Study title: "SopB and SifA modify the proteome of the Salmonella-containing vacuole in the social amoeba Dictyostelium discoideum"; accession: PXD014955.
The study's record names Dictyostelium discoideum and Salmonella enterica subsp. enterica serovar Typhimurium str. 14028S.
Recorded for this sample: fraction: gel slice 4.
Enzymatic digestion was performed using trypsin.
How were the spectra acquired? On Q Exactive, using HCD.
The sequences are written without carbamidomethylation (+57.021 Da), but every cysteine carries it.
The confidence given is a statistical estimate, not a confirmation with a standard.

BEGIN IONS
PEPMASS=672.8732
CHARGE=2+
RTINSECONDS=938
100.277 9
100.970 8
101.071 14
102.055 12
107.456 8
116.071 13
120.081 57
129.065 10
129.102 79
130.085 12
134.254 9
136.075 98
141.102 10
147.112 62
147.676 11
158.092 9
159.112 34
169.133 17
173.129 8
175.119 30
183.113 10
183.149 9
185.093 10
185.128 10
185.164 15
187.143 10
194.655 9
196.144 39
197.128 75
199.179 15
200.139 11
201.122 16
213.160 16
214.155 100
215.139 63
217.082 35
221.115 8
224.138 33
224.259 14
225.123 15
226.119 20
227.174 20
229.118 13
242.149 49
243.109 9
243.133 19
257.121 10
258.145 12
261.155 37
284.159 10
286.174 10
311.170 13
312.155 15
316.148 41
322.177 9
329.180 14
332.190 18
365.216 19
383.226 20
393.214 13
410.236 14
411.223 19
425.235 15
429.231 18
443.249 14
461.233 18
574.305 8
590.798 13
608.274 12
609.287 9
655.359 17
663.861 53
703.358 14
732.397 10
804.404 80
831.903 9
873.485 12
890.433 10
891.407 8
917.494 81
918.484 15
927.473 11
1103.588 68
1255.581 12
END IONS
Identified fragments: 147.112 (y(1) +K); 261.155 (y(2) +N); 332.190 (y(3) +A); 461.233 (y(4) +E); 703.358 (y(6) +EI); 804.404 (y(7) +T); 917.494 (y(8) +L); 1103.588 (y(10) +SV); 242.149 (b(2) +QL); 329.180 (b(3) +S); 129.102 (y(1)-H2O); 130.085 (y(1)-NH3); 224.138 (b(2)-H2O); 225.123 (b(2)-NH3); 311.170 (b(3)-H2O); 312.155 (b(3)-NH3); 410.236 (b(4)-H2O); 411.223 (b(4)-NH3); 101.071 (a(1)); 214.155 (a(2)); 663.861 (precursor-H2O(2+)); 443.249 (internal-VLTE); 102.055 (imm. E)
Assignment: QLSVLTEIEANK (99%)
Molecular formula: C58H101N15O21; Error: +1.6 ppm; Backbone bonds with an ion: 9 of 11; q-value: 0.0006; Protein: Probable arginine--tRNA ligase, cytoplasmic (argS1, Q558Z0); Location: 9-20; Observed mass: 1343.732 Da